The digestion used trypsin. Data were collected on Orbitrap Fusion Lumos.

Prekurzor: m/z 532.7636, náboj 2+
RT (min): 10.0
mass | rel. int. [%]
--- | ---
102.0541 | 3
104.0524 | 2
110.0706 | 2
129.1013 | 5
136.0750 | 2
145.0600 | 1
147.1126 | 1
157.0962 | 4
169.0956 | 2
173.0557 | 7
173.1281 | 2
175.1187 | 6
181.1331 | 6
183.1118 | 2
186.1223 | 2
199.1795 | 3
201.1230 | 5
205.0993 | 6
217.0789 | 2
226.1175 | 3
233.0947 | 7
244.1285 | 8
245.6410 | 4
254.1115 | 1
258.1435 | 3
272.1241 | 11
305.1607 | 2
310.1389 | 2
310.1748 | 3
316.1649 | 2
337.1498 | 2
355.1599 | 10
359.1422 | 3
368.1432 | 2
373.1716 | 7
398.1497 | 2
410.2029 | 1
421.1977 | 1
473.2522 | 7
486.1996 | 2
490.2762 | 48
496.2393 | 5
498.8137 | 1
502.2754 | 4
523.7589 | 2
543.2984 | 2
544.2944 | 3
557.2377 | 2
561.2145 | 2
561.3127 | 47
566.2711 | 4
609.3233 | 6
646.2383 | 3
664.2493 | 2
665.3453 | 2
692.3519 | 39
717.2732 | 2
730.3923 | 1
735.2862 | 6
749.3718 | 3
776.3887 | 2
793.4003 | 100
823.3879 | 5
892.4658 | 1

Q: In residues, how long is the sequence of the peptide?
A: 10 residues in total.

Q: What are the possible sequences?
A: DGVTMAPAFR, 99%

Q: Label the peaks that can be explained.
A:
104.0524  M immonium
129.1013  int GV-CO
145.0600  a2
157.0962  int GV
169.0956  int AP
173.0557  b2
173.1281  int VT-CO
175.1187  y1
183.1118  int VT-H2O
201.1230  int VT
205.0993  int TM-CO
233.0947  int TM
244.1285  a3
254.1115  b3-H2O
258.1435  int GVT
272.1241  b3
305.1607  y2-NH3
316.1649  int PAF
355.1599  b4-H2O
373.1716  b4
473.2522  y4-NH3
486.1996  b5-H2O
490.2762  y4
523.7589  prec-H2O 2+
557.2377  b6-H2O
561.3127  y5
692.3519  y6
793.4003  y7
892.4658  y8

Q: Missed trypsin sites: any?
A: None were missed.

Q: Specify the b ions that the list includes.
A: b2, b3 and b4.

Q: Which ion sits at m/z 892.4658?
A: The peak at m/z 892.4658 is the ion y8, which here means the last 8 residues (VTMAPAFR), charge 1+.

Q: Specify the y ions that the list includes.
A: y1, y4, y5, y6, y7 and y8.